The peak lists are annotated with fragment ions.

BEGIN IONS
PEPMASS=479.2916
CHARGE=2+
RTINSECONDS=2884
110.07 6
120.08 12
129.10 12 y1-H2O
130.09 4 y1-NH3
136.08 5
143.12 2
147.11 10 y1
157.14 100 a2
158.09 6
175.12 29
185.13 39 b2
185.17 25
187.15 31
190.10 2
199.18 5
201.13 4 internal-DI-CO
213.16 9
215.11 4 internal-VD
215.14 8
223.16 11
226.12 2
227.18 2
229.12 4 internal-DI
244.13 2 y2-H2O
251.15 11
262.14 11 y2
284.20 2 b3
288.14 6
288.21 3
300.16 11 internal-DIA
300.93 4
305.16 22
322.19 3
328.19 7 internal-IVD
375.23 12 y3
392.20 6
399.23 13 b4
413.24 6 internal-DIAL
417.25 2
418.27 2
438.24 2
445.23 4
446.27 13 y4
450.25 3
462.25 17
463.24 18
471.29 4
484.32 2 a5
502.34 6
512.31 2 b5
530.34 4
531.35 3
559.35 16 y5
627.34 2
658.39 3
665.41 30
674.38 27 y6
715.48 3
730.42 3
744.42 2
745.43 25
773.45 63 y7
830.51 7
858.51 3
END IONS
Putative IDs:
1. AIVDIALDK, near certain
Mods: none | Theoretical neutral mass: 956.5542 Da | Mass error: +15.0 ppm | Order not fixed by the main ion series: A1-I2
Likely interfering peptide: VLSQLELR [z=2] - y1 at 175.12; b2 at 213.16; y2 at 288.21; y3 at 417.25; y4 at 530.34; y5 at 658.39; y6 at 745.43; y7 at 858.51

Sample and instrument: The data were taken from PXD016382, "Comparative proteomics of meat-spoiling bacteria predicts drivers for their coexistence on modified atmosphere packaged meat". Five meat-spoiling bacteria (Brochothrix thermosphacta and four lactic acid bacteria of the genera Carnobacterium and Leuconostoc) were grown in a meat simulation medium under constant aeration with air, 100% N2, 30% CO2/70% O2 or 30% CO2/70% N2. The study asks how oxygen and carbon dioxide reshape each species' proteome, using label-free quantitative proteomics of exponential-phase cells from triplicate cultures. Sample details: material: bacterial cells; medium: meat simulation medium; time: exponential growth phase. Digestion: trypsin. For these measurements the instrument was Q Exactive HF-X and fragmentation was done by HCD.